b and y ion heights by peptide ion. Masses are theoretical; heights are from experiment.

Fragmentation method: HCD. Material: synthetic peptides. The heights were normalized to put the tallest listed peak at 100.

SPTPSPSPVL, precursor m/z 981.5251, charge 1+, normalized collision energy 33
(185.092 34) "b2"
(231.170 4) "y2"
(286.140 18) "b3"
(328.223 100) "y3"
(383.193 10) "b4"
(415.255 17) "y4"
(470.225 28) "b5"
(512.308 90) "y5"
(567.277 5) "b6"
(599.340 13) "y6"
(654.309 19) "b7"
(696.393 79) "y7"
(751.362 1) "b8"
(797.440 12) "y8"
(850.430 11) "b9"
(894.493 5) "y9"

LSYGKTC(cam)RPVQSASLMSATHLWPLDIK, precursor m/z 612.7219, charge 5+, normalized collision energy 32
(147.113 60) "y1"
(201.123 70) "b2"
(260.197 100) "y2"
(375.224 8) "y3"
(388.206 6) "b10(3+)"
(430.892 5) "b11(3+)"
(511.295 21) "y8(2+)"
(550.287 6) "b15(3+)"
(561.819 8) "y9(2+)"
(581.805 8) "b10(2+)"
(585.361 57) "y5"
(593.968 8) "b16(3+)"
(640.854 50) "y11(2+)"
(645.835 19) "b11(2+)"
(666.356 7) "y18(3+)"
(680.340 23) "b19(3+)"
(689.351 26) "b12(2+)"
(706.374 53) "y12(2+)"
(724.869 22) "b13(2+)"
(726.026 9) "b20(3+)"
(768.385 49) "b14(2+)"
(771.440 35) "y6"
(806.432 24) "y14(2+)"
(824.927 21) "b15(2+)"
(884.524 10) "y7"

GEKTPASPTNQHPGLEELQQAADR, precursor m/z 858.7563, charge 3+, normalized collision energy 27
(175.119 7) "y1"
(187.071 2) "b2"
(290.146 1) "y2"
(315.166 15) "b3"
(361.183 1) "y3"
(416.214 39) "b4"
(432.220 1) "y4"
(513.267 1) "b5"
(560.279 2) "y5"
(584.304 1) "b6"
(624.802 3) "b12(2+)"
(663.836 11) "y12(2+)"
(671.336 2) "b7"
(688.337 2) "y6"
(701.839 1) "b14(2+)"
(732.365 3) "y13(2+)"
(758.381 1) "b15(2+)"
(801.421 2) "y7"
(822.902 1) "b16(2+)"
(853.416 9) "y15(2+)"
(887.424 1) "b17(2+)"
(903.940 1) "y16(2+)"
(930.464 3) "y8"
(943.966 2) "b18(2+)"
(952.466 16) "y17(2+)"
(995.982 12) "y18(2+)"
(1007.995 1) "b19(2+)"
(1031.501 5) "y19(2+)"
(1059.506 3) "y9"
(1072.024 9) "b20(2+)"
(1080.027 100) "y20(2+)"
(1107.543 1) "b21(2+)"
(1111.538 1) "b11"
(1130.551 18) "y21(2+)"
(1172.591 1) "y10"
(1194.599 1) "y22(2+)"
(1200.575 1) "b23(2+)"
(1229.612 3) "y11"
(1248.597 4) "b12"
(1326.665 23) "y12"
(1463.724 3) "y13"
(1591.782 1) "y14"